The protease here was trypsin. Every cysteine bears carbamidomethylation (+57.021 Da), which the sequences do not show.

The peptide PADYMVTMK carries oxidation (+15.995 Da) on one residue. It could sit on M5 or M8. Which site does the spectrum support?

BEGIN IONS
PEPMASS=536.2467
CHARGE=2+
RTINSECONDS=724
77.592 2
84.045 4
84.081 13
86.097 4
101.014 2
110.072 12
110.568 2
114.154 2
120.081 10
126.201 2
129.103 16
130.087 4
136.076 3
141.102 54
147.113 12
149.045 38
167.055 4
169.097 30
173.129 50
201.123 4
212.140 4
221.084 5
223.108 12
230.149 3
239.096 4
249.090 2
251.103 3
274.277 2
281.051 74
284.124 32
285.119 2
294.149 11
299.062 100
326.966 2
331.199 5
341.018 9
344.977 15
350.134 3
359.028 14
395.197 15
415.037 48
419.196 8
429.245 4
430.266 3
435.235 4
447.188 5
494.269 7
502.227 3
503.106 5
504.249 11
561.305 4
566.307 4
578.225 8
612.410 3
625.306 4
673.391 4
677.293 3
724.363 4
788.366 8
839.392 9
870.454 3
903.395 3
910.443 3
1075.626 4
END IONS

y2+ at 294.149, y3+ at 395.197 and b5+ at 578.225: consistent with M8, not with M5. The position is M8, as in PADYMVTM(+15.99)K.

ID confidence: very strong
Annotation:
147.113 → y1+
294.149 → y2+
395.197 → y3+
494.269 → y4+
625.306 → y5+
788.366 → y6+
903.395 → y7+
169.097 → b2+
284.124 → b3+
447.188 → b4+
578.225 → b5+
677.293 → b6+
129.103 → y1-H2O+
130.087 → y1-NH3+
230.149 → y2-CH4SO+
331.199 → y3-CH4SO+
430.266 → y4-CH4SO+
561.305 → y5-CH4SO+
839.392 → y7-CH4SO+
141.102 → a2+
504.249 → prec-CH4SO++
350.134 → internal ADY
84.081 → immonium K-NH3
136.076 → immonium Y